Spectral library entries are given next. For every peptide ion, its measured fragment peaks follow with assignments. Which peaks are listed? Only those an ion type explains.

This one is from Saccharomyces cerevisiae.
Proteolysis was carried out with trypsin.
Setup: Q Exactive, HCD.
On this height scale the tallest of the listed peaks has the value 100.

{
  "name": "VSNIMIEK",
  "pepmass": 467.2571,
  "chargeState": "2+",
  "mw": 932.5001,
  "x": [72.081,84.081,86.097,87.055,129.102,130.086,147.112,159.112,187.107,258.144,276.153,359.173,389.237,520.276,747.399,834.432],
  "h": [100,14,28,5,16,3,14,26,12,4,5,5,5,5,14,17],
  "ann": ["immonium V","immonium K-NH3","immonium L/I","immonium N","y1-H2O","y1-NH3","y1","a2","b2","y2-H2O","y2","int(NIM)","y3","y4","y6","y7"]
}
Probability: 99%

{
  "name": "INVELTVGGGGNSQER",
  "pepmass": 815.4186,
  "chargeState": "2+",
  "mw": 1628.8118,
  "x": [175.119,186.124,211.108,214.118,228.134,229.118,327.202,342.203,343.162,428.251,439.219,456.244,569.331,633.299,652.369,653.358,690.316,747.336,804.356,844.362,861.382,960.451,1061.497,1174.577,1303.633,1402.711],
  "h": [11,2,3,8,48,7,19,3,16,3,3,16,2,3,4,3,2,8,18,7,100,33,42,19,15,8],
  "ann": ["y1","int(NV-CO)","b2-NH3","int(NV)","b2","int(VE)","b3","int(VEL)","int(NVE)","a4","b4-NH3","b4","b5","y5","b6-H2O","b6-NH3","y6","y7","y8","y9-NH3","y9","y10","y11","y12","y13","y14"]
}
Probability: 90%